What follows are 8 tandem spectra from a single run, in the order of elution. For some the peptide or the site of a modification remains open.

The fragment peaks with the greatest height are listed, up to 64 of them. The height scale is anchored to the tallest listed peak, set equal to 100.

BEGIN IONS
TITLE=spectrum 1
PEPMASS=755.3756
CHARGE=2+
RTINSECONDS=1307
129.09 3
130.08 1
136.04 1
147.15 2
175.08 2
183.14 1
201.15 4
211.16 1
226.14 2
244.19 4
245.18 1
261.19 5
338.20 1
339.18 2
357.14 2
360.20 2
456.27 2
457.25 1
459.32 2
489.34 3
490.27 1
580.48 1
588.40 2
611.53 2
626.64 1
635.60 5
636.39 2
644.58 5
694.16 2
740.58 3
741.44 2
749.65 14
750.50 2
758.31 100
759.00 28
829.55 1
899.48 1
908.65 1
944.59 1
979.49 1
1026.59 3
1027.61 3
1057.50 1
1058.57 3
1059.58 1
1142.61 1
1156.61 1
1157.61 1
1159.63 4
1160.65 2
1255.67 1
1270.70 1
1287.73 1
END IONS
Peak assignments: none made
Candidates: unassigned

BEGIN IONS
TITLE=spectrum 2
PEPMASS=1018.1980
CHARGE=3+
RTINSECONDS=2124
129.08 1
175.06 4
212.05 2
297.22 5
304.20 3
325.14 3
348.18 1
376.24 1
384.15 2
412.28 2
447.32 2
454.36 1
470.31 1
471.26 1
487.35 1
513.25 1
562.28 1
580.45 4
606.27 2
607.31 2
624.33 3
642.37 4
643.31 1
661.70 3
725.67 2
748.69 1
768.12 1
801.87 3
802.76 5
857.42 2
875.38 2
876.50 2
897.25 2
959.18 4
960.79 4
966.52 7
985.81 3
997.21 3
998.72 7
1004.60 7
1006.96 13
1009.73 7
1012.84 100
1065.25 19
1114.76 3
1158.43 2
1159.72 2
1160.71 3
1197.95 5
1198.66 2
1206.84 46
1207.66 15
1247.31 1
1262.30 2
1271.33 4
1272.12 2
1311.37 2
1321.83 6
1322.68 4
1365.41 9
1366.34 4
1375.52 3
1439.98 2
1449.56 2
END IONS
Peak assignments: none made
Candidates: unknown

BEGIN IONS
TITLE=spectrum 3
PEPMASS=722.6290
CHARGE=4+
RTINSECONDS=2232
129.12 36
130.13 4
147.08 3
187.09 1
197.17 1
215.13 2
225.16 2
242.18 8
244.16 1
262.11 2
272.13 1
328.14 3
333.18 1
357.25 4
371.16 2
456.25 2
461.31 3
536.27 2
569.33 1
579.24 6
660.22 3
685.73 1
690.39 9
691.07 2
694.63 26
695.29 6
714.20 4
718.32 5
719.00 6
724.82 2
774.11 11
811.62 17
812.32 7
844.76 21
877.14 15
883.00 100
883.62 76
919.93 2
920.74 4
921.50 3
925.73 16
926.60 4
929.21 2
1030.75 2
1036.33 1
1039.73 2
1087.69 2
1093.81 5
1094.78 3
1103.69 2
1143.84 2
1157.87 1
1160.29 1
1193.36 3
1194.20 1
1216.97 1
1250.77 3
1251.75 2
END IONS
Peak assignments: y1-H2O+ = 129.12 | y1+ = 147.08 | b2+ = 242.18 | y2+ = 262.11 | y12++ = 694.63 | b6+ = 714.20 | b7+ = 811.62 | y22-H2O+++ or y22-NH3+++ = 844.76 | y23-H2O+++ or y23-NH3+++ = 877.14 | y23+++ = 883.00 | y24+++ = 920.74
Candidates:
* QLPEFVPLDYSIPTEIPVMKCKPDK	90%
Mods: none
Precursor mass error: -1.5 ppm
Intensity explained: 52%

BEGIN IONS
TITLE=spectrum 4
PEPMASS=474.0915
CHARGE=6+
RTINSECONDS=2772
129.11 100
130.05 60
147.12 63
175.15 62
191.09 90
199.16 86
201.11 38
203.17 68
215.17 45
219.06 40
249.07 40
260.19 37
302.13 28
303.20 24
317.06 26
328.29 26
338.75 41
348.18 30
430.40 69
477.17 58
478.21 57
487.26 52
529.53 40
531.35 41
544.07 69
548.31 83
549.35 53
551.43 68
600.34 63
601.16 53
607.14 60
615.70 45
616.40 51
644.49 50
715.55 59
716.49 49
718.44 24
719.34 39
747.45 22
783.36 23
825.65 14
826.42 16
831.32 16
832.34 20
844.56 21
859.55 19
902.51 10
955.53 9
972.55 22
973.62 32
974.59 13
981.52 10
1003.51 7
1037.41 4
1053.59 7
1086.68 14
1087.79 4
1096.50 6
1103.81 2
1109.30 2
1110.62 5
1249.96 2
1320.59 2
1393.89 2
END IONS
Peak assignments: none made
Candidates: none found

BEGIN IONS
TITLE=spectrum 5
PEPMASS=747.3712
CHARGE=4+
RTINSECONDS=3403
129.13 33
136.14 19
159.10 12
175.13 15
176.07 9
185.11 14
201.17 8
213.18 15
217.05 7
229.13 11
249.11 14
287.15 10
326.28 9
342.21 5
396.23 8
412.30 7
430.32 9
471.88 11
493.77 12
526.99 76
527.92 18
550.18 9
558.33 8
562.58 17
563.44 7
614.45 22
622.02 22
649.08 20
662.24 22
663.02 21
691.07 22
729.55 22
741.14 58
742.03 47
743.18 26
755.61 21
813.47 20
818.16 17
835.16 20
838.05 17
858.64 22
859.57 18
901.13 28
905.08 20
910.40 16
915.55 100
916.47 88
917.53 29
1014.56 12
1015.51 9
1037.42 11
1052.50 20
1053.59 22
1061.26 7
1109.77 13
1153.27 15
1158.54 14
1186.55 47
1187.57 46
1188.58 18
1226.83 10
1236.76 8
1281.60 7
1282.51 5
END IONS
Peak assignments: none made
Candidates: no confident match

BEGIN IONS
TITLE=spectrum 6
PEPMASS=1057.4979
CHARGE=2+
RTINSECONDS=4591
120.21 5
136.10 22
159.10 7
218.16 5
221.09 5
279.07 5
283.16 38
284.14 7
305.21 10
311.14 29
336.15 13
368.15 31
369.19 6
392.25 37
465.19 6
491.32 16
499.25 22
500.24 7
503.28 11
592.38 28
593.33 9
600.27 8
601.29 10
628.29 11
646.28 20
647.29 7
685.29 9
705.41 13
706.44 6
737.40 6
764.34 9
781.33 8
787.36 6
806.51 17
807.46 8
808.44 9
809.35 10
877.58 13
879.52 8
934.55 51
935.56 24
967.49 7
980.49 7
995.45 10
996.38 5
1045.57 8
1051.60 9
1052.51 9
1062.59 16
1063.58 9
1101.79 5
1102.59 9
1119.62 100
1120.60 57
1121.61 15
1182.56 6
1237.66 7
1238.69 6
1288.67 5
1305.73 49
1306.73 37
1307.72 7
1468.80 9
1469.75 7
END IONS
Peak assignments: none made
Candidates: unidentified

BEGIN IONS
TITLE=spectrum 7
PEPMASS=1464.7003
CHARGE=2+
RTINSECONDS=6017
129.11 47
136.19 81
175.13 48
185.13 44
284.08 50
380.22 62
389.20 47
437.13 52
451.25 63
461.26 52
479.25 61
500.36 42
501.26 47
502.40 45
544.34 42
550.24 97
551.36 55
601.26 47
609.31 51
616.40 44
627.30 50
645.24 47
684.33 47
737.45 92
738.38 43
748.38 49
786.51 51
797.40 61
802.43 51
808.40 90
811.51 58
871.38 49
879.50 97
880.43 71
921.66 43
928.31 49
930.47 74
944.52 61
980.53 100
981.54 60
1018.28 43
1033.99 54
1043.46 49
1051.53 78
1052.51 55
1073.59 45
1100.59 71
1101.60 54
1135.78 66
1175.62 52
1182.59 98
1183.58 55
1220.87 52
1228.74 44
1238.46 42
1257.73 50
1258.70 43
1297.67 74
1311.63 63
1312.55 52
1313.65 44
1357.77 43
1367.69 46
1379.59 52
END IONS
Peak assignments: none made
Candidates: none found

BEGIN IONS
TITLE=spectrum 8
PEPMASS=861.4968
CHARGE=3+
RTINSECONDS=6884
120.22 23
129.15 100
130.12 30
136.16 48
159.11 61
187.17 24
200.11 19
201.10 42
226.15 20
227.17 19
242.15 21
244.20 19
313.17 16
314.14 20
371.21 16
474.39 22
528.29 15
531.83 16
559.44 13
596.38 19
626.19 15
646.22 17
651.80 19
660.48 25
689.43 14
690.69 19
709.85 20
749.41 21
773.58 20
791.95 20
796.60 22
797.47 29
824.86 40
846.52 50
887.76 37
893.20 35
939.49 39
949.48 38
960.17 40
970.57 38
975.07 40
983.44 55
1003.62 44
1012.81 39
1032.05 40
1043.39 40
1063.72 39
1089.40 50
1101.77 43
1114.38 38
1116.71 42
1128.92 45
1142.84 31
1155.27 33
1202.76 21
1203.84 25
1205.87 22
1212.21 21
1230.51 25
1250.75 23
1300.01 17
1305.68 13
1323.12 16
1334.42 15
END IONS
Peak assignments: none made
Candidates: no peptide assigned

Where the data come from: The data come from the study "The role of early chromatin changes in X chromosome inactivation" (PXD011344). Organism(s): Mus musculus. The sample: strain: TX1072 female embryonic stem cell line or derived clone; material: embryonic stem cell nuclear extract; extract: anti-FLAG immunoprecipitation, on-bead digest. Peptides were generated by digestion with trypsin. Mass spectrometer Orbitrap Fusion, fragmentation HCD. Fragments were measured at unit resolution, so match them within 0.5 m/z.